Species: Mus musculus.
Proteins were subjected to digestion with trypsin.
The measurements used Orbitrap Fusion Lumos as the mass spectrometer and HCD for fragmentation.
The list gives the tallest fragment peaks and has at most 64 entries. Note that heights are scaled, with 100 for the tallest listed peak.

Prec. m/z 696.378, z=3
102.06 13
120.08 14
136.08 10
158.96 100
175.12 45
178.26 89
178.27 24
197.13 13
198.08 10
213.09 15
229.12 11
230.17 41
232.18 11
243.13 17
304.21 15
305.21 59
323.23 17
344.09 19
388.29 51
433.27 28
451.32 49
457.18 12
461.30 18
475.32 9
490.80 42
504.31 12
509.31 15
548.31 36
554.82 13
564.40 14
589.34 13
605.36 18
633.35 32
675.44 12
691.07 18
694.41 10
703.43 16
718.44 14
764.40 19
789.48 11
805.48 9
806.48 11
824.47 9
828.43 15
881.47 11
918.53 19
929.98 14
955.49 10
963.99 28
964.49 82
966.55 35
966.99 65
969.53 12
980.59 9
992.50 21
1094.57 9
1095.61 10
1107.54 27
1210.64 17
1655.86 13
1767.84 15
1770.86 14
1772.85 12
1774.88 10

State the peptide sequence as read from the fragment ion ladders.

Since the precursor at m/z 696.378 has charge 3+, its neutral mass is 2086.112 Da.

Series: y; read from: C-terminus; start: water plus a proton (19.018):
y1 175.12: +156.10 = R
y? 980.59: +805.47 = a gap of unknown composition
y? 1095.61: +115.02 = D
y? 1210.64: +115.03 = D
Final y -> MH+: 876.48 = a gap of unknown composition

b ladder, starting at 1.007 for a proton, read from the N-terminus:
b1 433.27: +432.26 = Q with the terminal +304.21
b2 504.31: +71.04 = A
b3 633.35: +129.04 = E
b4 764.40: +131.05 = M
b6 992.50: +228.10 = maybe D + L/I, or E + V, or M + P, or N + N; order not shown
b7 1107.54: +115.04 = D

Given the precursor mass, the b ion at 764.40 and the y ion at 1210.64 break bonds that are 113.09 apart: L/I

Combined: (+304.21)-QAEMLDD<gap 805.47>R. These steps give only the mass of each gap. Any L could be I.

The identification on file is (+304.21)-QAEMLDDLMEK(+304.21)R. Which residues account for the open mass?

LMEK(+304.21) accounts for the 805.47 gap (calc. 805.469).
Its calculated mass is 2086.105 Da, and the precursor gives 2086.112.

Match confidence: 99%
Fragment annotation: 102.06 immonium E | 175.12 y1 | 304.21 y2(2+) | 305.21 cleaved tag | 433.27 b1 | 490.80 y5(2+) | 504.31 b2 | 548.31 y6(2+) | 605.36 a3 | 633.35 b3 | 764.40 b4 | 980.59 y5 | 992.50 b6 | 1095.61 y6 | 1107.54 b7 | 1210.64 y7